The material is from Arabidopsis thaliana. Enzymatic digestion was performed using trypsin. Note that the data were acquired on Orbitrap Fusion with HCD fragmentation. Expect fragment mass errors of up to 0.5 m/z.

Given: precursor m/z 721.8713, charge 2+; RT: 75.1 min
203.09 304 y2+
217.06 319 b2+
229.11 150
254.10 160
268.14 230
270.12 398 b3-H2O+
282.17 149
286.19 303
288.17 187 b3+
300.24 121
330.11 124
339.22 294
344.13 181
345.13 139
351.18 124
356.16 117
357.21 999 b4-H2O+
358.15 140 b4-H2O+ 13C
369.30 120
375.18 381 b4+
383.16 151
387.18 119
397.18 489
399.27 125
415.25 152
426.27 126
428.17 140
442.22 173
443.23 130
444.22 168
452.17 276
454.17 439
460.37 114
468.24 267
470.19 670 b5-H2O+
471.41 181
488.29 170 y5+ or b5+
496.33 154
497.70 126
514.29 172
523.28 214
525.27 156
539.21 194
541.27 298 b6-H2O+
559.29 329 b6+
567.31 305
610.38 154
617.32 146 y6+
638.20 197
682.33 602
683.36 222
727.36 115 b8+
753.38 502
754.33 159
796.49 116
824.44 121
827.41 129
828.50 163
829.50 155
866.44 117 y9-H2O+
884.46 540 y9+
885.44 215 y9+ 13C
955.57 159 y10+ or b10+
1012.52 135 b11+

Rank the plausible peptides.
DTASIAPAVEGIDAL
Estimated confidence: 99%
Not ruled out: none close

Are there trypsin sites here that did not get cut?
None were missed.

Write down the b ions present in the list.
b2, b3, b4, b6, b8 and b11.

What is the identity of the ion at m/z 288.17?
The m/z 288.17 peak is b3+, meaning the first 3 residues (DTA), charge 1+.